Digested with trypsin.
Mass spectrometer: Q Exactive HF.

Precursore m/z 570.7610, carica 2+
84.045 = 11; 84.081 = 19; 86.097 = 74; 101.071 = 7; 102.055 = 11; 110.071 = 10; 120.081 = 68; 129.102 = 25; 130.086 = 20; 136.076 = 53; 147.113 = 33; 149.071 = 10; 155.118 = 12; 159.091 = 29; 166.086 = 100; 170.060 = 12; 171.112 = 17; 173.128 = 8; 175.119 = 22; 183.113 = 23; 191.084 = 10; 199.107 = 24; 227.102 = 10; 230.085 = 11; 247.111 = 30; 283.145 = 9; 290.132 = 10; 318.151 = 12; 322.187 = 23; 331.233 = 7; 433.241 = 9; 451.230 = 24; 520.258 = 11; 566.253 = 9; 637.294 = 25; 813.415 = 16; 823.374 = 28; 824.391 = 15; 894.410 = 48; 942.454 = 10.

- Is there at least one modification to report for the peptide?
  Yes. Present: oxidation on M2.

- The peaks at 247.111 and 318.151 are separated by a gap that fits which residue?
  Here the gap is 71.040, a match for alanine (A) with its residue mass of 71.037.

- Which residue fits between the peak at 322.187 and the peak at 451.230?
  Between the peaks lies a gap of 129.043, matching glutamate (E), for which the residue mass is 129.043.

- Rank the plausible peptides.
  {"VM(+15.99)AWADEFR": "99%"}

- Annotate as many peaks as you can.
  immonium E-H2O = 84.045, immonium E = 102.055, immonium F = 120.081, immonium W = 159.091, y1 = 175.119, b2-CH4SO = 183.113, b2 = 247.111, b3 = 318.151, y2 = 322.187, y3 = 451.230, y4 = 566.253, y5 = 637.294, y6 = 823.374, y7 = 894.410

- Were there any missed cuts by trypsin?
  None were missed.